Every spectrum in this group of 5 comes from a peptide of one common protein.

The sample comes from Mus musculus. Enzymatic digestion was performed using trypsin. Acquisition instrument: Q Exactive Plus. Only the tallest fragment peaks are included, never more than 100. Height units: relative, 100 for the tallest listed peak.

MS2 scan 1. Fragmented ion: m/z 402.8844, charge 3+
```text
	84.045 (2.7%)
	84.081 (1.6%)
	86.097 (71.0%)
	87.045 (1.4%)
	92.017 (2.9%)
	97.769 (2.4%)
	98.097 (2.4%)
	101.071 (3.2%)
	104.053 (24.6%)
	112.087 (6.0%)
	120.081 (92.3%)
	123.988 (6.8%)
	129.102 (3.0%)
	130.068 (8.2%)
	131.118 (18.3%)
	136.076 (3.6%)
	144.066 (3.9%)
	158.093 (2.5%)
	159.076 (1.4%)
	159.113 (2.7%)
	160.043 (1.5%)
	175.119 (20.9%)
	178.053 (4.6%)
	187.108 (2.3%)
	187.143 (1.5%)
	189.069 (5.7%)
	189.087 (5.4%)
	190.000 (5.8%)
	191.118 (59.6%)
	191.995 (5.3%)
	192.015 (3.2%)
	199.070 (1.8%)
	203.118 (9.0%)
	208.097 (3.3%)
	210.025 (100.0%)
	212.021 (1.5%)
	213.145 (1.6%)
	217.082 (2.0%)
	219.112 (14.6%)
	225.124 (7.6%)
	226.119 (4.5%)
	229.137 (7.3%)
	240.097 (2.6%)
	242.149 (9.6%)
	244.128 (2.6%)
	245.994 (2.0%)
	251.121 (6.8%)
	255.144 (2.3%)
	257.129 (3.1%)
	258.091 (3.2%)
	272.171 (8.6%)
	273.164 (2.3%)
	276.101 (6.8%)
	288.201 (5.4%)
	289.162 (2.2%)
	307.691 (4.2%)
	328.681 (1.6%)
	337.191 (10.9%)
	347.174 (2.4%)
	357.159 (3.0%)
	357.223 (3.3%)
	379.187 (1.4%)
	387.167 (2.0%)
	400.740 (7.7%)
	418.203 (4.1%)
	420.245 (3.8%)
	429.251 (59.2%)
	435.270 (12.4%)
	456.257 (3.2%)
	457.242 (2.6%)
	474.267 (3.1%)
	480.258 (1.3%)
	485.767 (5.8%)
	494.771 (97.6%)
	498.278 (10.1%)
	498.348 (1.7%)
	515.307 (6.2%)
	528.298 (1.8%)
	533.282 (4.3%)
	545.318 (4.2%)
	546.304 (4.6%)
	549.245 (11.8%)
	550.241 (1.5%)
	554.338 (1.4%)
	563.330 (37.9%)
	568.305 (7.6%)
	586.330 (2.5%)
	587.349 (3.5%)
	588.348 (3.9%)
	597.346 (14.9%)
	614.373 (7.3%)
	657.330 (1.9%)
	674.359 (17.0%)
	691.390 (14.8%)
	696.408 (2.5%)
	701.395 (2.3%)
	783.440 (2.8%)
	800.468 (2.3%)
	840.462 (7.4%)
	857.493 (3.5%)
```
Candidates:
1. AFMGSVVSRPR, 99%
Assigned peaks: y9^2 at 494.771, immonium F at 120.081, a2 at 191.118, y8^2 at 429.251, immonium M at 104.053, y1 at 175.119, y5-NH3 at 597.346, b2 at 219.112, y4-NH3 at 498.278, y2 at 272.171, y7^2 at 400.740, y10^2 at 568.305, y8-NH3 at 840.462, y5 at 614.373, MGS internal at 276.101, y4 at 515.307, immonium R-NH3 at 112.087, y9-H2O^2 at 485.767, MG internal at 189.069, GSV-H2O internal at 226.119, y5^2 at 307.691, y8-H2O^2 at 420.245, y8 at 857.493, y6^2 at 357.223, MGS-H2O internal at 258.091, y7-NH3 at 783.440, SV-CO internal at 159.113, GSV internal at 244.128, y1-NH3 at 158.093, y6-NH3 at 696.408, SV internal at 187.108, y7 at 800.468, y2-NH3 at 255.144

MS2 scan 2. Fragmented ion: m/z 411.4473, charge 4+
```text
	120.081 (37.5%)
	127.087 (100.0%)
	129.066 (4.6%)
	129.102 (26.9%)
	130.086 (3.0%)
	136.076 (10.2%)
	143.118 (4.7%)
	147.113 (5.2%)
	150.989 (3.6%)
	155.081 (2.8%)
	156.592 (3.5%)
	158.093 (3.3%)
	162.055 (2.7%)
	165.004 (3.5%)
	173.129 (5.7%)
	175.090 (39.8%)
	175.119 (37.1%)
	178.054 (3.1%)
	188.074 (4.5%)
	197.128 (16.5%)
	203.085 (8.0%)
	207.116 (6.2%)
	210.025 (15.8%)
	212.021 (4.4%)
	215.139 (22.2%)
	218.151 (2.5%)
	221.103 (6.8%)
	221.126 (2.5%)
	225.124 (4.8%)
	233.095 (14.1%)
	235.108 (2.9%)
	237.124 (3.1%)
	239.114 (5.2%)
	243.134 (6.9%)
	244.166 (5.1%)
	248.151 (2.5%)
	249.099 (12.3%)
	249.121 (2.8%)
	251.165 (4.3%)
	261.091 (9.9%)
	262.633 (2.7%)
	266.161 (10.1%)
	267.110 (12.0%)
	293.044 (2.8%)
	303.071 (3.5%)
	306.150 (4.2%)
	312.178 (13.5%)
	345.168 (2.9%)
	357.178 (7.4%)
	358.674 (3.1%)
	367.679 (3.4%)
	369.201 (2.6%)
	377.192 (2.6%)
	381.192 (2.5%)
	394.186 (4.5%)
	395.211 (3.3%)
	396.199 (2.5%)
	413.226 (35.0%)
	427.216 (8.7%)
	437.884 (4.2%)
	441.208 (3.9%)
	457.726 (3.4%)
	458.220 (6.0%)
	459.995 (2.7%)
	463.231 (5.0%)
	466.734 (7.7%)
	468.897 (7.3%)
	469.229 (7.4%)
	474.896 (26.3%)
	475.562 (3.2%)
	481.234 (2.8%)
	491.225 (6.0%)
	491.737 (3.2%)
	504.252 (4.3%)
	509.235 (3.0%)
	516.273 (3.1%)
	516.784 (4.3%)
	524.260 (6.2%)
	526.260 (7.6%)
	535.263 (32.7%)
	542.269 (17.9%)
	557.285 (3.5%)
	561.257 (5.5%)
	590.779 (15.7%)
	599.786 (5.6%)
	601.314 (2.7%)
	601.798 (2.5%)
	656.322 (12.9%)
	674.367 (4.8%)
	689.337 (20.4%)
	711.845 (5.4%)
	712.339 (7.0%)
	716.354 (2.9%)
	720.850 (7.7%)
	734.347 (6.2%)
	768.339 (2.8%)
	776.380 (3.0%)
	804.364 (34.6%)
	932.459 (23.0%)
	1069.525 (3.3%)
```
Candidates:
1. AMELEHKDFETHR, 99%
Assigned peaks: a2 at 175.090, immonium F at 120.081, y1 at 175.119, y3 at 413.226, y6 at 804.364, y8^2 at 535.263, y7 at 932.459, EL-CO internal at 215.139, y5 at 689.337, y4 at 542.269, y9-H2O^2 at 590.779, ME-CO internal at 233.095, y2 at 312.178, y10^2 at 656.322, EH-H2O internal at 249.099, EH internal at 267.110, HK internal at 266.161, ME internal at 261.091, b2 at 203.085, y7^2 at 466.734, y11^2 at 720.850, y8-H2O^2 at 526.260, y8^3 at 357.178, y11-NH3^2 at 712.339, EL internal at 243.134, TH-H2O internal at 221.103, y3^2 at 207.116, y4-H2O at 524.260, y7-NH3^2 at 458.220, y9^2 at 599.786, y11-H2O^2 at 711.845, TH internal at 239.114, EL-H2O internal at 225.124, y10^3 at 437.884, y2^2 at 156.592, y7-H2O^2 at 457.726, y3-H2O at 395.211, y8 at 1069.525, y1-NH3 at 158.093, ELEH internal at 509.235, y5^2 at 345.168, y4-H2O^2 at 262.633, y3-NH3 at 396.199

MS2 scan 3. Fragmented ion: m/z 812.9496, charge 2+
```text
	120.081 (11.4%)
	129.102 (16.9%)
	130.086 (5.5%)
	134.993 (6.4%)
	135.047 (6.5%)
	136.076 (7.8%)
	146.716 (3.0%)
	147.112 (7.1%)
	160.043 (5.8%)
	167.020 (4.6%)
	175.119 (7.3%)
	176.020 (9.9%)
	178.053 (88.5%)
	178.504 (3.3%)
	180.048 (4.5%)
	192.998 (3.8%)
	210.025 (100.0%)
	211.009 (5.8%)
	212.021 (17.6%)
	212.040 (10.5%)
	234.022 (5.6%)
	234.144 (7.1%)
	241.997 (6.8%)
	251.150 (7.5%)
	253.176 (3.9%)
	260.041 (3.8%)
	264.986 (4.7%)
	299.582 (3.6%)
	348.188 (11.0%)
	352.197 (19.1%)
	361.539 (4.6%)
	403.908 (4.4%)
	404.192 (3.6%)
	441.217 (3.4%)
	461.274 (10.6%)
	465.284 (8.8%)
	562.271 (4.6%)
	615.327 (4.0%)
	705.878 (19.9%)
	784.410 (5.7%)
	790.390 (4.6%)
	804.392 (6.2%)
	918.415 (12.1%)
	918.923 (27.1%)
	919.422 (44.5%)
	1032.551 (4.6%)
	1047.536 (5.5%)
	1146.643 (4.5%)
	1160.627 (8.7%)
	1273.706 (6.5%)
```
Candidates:
1. TIHLQEELTVINSK, 99%
Assigned peaks: y12^2 at 705.878, b3 at 352.197, y1-H2O at 129.102, y3 at 348.188, y4 at 461.274, b4 at 465.284, y10 at 1160.627, y2 at 234.144, y1 at 147.112, y11 at 1273.706, y1-NH3 at 130.086, b9-H2O at 1047.536, y9 at 1032.551

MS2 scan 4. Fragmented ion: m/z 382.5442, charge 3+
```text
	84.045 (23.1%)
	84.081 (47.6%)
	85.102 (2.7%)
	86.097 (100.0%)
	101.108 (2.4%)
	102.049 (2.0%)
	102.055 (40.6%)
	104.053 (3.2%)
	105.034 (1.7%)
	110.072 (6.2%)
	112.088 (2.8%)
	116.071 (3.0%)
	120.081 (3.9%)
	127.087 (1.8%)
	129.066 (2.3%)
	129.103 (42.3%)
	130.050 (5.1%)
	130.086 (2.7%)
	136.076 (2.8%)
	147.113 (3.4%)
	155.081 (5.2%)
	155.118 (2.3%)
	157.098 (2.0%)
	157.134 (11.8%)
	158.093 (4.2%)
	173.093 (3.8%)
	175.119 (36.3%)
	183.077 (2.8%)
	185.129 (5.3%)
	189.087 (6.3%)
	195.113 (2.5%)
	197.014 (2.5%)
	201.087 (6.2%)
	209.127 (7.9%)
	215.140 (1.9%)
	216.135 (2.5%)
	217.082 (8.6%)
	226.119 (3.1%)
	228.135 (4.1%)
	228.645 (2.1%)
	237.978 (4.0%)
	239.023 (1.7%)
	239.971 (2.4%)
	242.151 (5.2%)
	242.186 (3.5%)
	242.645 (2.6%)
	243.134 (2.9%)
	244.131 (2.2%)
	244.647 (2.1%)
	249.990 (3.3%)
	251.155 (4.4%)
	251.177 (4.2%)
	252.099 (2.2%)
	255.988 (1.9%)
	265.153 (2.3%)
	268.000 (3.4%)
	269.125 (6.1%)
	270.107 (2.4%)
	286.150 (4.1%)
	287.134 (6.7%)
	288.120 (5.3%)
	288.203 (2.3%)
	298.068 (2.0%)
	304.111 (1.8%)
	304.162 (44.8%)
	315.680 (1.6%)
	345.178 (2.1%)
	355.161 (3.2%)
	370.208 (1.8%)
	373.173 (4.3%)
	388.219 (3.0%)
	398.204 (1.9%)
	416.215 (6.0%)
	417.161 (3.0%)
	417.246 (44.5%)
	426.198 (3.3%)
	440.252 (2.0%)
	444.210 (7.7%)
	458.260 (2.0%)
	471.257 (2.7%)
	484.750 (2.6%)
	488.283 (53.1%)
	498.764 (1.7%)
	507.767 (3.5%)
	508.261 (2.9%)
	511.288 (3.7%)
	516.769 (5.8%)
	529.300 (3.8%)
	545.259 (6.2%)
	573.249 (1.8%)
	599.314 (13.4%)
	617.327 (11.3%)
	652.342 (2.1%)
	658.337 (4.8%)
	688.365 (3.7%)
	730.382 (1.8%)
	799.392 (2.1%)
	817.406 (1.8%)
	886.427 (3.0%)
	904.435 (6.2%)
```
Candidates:
1. IKSEAEALER, 99%
Assigned peaks: immonium L/I at 86.097, y4 at 488.283, immonium K-NH3 at 84.081, y2 at 304.162, y3 at 417.246, immonium E at 102.055, y1 at 175.119, immonium E-H2O at 84.045, y5-H2O at 599.314, AL-CO internal at 157.134, y5 at 617.327, SE internal at 217.082, y3^2 at 209.127, y8-NH3^2 at 444.210, y2-NH3 at 287.134, SE-CO internal at 189.087, y8 at 904.435, EA internal at 201.087, KSEA internal at 416.215, y9^2 at 516.769, SEA internal at 288.120, AL internal at 185.129, b6 at 658.337, y1-NH3 at 158.093, y2-H2O at 286.150, EA-CO internal at 173.093, b5 at 529.300, b5-H2O at 511.288, y6 at 688.365, y9-H2O^2 at 507.767, b2 at 242.186, SEAE internal at 417.161, y8-H2O at 886.427, LE internal at 243.134, y9-NH3^2 at 508.261, immonium R-NH3 at 112.088, EA-H2O internal at 183.077, y4-NH3 at 471.257, KS internal at 216.135, immonium K at 101.108, SEA-H2O internal at 270.107, b5^2 at 265.153, y4^2 at 244.647, y7-H2O at 799.392, KSE internal at 345.178, b4 at 458.260, b4-H2O at 440.252, LE-CO internal at 215.140, y7 at 817.406

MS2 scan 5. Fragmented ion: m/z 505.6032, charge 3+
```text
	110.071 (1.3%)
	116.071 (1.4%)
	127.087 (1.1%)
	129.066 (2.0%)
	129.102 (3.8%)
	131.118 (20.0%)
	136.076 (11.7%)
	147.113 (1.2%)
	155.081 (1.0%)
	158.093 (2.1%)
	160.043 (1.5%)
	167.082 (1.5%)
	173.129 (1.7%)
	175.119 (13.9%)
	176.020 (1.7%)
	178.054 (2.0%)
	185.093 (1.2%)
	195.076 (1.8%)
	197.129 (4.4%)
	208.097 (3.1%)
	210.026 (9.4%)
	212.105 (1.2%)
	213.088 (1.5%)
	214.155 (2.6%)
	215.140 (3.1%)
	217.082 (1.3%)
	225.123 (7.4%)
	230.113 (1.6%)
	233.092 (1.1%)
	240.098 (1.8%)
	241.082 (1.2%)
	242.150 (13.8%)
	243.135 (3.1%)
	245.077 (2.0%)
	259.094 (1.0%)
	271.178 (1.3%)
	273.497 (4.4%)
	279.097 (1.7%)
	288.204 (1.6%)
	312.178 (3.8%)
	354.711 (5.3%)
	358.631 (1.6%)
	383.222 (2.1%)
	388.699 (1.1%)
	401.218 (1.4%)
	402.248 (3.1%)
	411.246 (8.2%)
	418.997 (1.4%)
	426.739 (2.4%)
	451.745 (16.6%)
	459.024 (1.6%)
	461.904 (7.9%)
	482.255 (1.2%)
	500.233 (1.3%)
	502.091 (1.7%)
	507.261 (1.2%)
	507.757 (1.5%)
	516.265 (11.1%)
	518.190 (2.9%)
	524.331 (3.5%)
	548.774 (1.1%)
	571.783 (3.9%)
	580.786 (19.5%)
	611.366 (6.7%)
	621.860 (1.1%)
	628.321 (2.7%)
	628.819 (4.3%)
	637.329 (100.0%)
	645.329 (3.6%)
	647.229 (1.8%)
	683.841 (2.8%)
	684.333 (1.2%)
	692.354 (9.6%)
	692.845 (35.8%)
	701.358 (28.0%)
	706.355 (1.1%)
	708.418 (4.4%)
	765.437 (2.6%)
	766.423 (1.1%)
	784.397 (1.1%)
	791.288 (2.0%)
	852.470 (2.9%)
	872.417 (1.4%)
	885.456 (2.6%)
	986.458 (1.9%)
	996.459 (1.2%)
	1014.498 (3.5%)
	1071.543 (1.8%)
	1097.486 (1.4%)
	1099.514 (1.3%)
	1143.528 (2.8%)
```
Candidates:
1. LQLEETRNENLR, 99%
Assigned peaks: y10^2 at 637.329, y11-NH3^2 at 692.845, y11^2 at 701.358, y9^2 at 580.786, y7^2 at 451.745, y1 at 175.119, b2 at 242.150, y8^2 at 516.265, y11-H2O^2 at 692.354, b2-NH3 at 225.123, y10-NH3^2 at 628.819, y9-H2O^2 at 571.783, y5 at 645.329, y8-NH3 at 1014.498, y3 at 402.248, LE-CO internal at 215.140, LE internal at 243.135, y10-H2O^2 at 628.321, a2 at 214.155, y7-NH3 at 885.456, y1-NH3 at 158.093, y2 at 288.204, y8-NH3^2 at 507.757, y6^2 at 401.218, QLEE internal at 500.233, y2-NH3 at 271.178, EE-H2O internal at 241.082, y8-H2O^2 at 507.261, EE internal at 259.094

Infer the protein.
Centriole and centriolar satellite protein OFD1 (Ofd1, Q80Z25).

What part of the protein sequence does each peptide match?
IKSEAEALER (321-330), TIHLQEELTVINSK (379-392), LQLEETRNENLR (456-467), AMELEHKDFETHR (492-504), AFMGSVVSRPR (718-728).

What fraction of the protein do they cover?
Coverage by residue: 60 of 1017 (6%).